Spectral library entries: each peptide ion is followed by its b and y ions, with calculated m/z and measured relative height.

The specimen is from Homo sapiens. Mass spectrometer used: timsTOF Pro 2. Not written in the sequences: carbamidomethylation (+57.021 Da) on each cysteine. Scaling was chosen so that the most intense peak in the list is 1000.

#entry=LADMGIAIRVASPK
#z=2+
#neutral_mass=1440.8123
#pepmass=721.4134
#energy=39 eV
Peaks
841.525|1000 (y(8)+); 488.217|636 (b(5)+); 244.166|561 (y(2)+); 954.609|542 (y(9)+); 300.155|538 (b(3)+);
1011.631|526 (y(10)+); 1257.698|427 (y(12)+); 402.235|407 (y(4)+); 657.404|391 (y(6)+); 941.524|375 (b(9)+);
1328.735|372 (y(13)+); 331.198|364 (y(3)+); 1111.629|360 (b(11)+); 1142.671|352 (y(11)+); 1198.661|296 (b(12)+);
770.488|281 (y(7)+); 501.303|265 (y(5)+); 601.301|182 (b(6)+); 672.339|178 (b(7)+); 1040.592|146 (b(10)+)

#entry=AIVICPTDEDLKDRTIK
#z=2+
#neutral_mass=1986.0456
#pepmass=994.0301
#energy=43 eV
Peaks
517.346|1000 (y(4)+); 557.312|842 (b(5)+); 1117.621|746 (y(9)+); 873.552|667 (y(7)+); 1430.749|658 (y(12)+);
870.439|640 (b(8)+); 1590.779|184 (y(13)+)

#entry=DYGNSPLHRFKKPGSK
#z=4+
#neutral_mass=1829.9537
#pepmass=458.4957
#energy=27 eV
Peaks
647.891|1000 (y(11)++); 542.822|686 (y(9)++); 388.219|659 (y(4)+); 691.407|646 (y(12)++); 291.166|525 (y(3)+);
599.364|516 (y(10)++); 748.428|489 (y(13)++); 474.293|458 (y(8)++); 776.939|377 (y(14)++); 516.314|341 (y(5)+);
658.331|301 (b(11)++); 279.098|287 (b(2)+)

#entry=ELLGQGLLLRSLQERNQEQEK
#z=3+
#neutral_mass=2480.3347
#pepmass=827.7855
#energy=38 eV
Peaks
942.518|1000 (y(15)++); 1168.122|938 (b(20)++); 243.134|785 (b(2)+); 1103.601|778 (b(19)++); 1063.569|757 (y(18)++);
466.233|736 (y(7)++); 1120.111|722 (y(19)++); 1039.571|708 (b(18)++); 772.892|632 (y(12)++); 829.434|590 (y(13)++);
356.218|542 (b(3)+); 1035.059|528 (y(17)++); 541.298|326 (b(5)+); 404.214|69 (y(3)+)

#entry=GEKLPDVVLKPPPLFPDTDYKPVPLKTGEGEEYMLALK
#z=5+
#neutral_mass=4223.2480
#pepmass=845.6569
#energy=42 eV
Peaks
742.448|1000 (b(14)++); 428.250|583 (b(4)+); 738.422|558 (y(6)+); 867.464|500 (y(7)+); 938.000|450 (y(17)++);
864.508|408 (b(16)++); 1239.593|392 (y(11)+); 1079.646|367 (b(10)+); 951.551|308 (b(9)+)

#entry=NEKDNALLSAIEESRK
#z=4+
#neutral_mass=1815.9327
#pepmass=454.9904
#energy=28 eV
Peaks
648.331|1000 (y(5)+); 672.295|920 (b(6)+); 516.788|550 (y(9)++); 573.330|450 (y(10)++); 381.211|438 (y(6)++);
528.770|406 (b(10)++); 487.215|309 (b(4)+); 761.415|297 (y(6)+); 1032.568|281 (y(9)+); 390.246|277 (y(3)+);
460.246|245 (y(8)++); 832.452|241 (y(7)+); 919.484|209 (y(8)+); 519.289|137 (y(4)+)

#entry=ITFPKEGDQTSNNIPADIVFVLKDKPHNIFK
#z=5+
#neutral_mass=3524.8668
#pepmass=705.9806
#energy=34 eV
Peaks
658.367|1000 (y(5)+); 991.067|874 (y(17)++); 563.822|797 (y(9)++); 888.446|696 (b(8)+); 499.775|690 (y(8)++);
907.022|620 (y(15)++); 521.308|601 (y(4)+); 669.898|601 (y(11)++); 716.398|576 (b(6)+); 883.515|576 (y(7)+);
1204.584|557 (b(11)+); 849.509|551 (y(14)++); 716.839|538 (b(13)++); 620.364|532 (y(10)++); 755.420|513 (y(6)+);
773.381|494 (b(14)++); 1117.552|462 (b(10)+); 459.260|437 (b(4)+); 1264.673|430 (b(23)++); 942.541|411 (y(16)++);
1016.505|386 (b(9)+); 998.542|354 (y(8)+); 1126.637|310 (y(9)+)